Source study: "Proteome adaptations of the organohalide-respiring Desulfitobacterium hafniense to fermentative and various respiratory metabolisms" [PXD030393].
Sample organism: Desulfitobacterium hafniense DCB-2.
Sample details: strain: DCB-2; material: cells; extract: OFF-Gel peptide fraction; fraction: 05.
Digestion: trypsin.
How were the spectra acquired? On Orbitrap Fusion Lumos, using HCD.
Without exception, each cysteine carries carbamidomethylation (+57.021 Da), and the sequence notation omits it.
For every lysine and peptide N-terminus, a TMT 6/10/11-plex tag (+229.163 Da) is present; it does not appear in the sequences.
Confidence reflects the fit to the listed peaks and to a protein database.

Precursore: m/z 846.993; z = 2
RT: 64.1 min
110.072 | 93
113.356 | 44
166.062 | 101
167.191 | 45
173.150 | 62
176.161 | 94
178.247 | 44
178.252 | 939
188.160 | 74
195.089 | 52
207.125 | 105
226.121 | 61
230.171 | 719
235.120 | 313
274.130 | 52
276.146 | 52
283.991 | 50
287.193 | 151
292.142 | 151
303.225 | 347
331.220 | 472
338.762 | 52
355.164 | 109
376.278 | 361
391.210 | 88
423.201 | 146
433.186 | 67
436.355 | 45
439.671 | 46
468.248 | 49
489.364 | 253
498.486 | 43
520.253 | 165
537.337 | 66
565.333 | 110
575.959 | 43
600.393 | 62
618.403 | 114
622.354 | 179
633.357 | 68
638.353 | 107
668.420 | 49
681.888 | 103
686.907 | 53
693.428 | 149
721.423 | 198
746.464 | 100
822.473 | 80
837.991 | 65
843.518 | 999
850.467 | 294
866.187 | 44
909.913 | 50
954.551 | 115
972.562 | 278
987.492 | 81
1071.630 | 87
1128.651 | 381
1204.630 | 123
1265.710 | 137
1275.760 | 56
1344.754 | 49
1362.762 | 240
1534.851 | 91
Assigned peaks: 376.28: y1, 489.36: y2, 618.40: y3, 746.46: y4, 843.52: y5, 972.56: y6, 1071.63: y7, 1128.65: y8, 1265.71: y9, 633.36: y9²⁺, 1362.76: y10, 681.89: y10²⁺, 331.22: b1, 565.33: b3, 622.35: b4, 721.42: b5, 850.47: b6, 1204.63: b9, 600.39: y3-H2O, 954.55: y6-H2O, 1344.75: y10-H2O, 303.23: a1, 537.34: a3, 693.43: a5, 822.47: a6, 837.99: parent-H2O²⁺, 195.09: int. HG, 207.13: int. PH-CO, 226.12: int. PQ, 235.12: int. PH, 292.14: int. PHG, 355.16: int. EPQ, 391.21: int. PHGV, 423.20: int. HGVE, 468.25: int. PQEI, 520.25: int. PHGVE, 110.07: immonium H, 230.17: intact tag
ID: TPHGVEPQEIK (0.99)
Modified residues: only the fixed ones | Elemental formula: C70[13C]8H127N17[15N]2O22 | Share of listed intensity explained: 75% | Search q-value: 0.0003 | Residues the ladder does not order: none